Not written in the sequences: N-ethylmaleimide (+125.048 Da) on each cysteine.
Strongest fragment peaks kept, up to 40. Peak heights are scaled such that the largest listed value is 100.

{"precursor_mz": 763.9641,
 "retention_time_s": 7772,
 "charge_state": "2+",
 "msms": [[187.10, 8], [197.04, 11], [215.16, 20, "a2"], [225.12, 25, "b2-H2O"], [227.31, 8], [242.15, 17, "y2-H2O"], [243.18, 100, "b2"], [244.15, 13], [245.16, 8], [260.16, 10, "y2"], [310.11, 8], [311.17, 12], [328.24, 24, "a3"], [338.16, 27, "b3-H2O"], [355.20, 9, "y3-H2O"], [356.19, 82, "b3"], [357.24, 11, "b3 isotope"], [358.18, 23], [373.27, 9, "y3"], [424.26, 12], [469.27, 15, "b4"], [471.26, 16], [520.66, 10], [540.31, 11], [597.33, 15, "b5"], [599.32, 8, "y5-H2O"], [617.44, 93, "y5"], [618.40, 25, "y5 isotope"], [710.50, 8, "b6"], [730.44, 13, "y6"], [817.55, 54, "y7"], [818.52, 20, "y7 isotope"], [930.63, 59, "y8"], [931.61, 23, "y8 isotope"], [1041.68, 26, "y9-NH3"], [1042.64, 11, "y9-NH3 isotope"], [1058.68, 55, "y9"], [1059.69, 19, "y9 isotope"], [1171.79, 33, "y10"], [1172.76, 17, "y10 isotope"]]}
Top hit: (ac)-EALLQISIPFLLK - fairly high
Monoisotopic mass: 1525.9120 Da
Intensity explained: 86%
Backbone bonds with an ion: 9 of 12
Source protein: Protein Niban 2 (NIBAN2, Q96TA1)
Location: 494-506
Measured neutral mass: 1525.914 Da
Order not fixed by the main ion series: E1-A2, P9-F10, L12-K13

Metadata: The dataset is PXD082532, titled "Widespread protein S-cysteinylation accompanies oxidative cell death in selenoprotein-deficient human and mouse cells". The study's record names Homo sapiens and Mus musculus. Sample conditions: extract: in-gel tryptic digest. Proteins were subjected to digestion with trypsin. Mass spectrometer Orbitrap Fusion Lumos, fragmentation HCD. Low-resolution MS/MS; allow 0.5 m/z on fragment masses.